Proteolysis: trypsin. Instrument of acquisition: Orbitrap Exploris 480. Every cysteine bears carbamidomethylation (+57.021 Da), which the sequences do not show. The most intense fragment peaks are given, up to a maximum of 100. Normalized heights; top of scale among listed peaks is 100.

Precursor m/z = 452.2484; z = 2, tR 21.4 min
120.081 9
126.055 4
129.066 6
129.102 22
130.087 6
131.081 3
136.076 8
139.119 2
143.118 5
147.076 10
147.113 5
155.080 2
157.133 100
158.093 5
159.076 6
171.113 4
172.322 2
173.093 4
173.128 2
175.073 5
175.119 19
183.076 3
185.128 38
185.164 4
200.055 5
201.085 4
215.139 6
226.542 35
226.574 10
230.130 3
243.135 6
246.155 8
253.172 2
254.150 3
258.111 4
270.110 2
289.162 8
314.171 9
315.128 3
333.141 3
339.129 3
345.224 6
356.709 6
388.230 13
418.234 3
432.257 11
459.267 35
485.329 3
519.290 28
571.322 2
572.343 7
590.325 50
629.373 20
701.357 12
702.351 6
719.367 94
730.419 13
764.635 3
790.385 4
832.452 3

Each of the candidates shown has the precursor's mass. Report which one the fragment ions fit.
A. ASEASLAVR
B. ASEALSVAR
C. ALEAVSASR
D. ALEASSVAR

ALEASSVAR, option D. Matched b and y ions: 4 for A, 6 for B, 7 for C and 10 for D.

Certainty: very strong, 99%
Peak identities: 157.133 a2, 719.367 y7, 590.325 y6, 185.128 b2, 519.290 y5, 175.119 y1, 701.357 y7-H2O, 432.257 y4, 147.076 internal SS-CO, 314.171 b3, 246.155 y2, 243.135 internal LE, 215.139 internal LE-CO, 345.224 y3, 159.076 internal AS, 143.118 internal VA-CO, 158.093 y1-NH3, 175.073 internal SS, 171.113 internal VA, 173.093 internal EA-CO, 201.085 internal EA, 183.076 internal EA-H2O, 832.452 y8, 131.081 internal AS-CO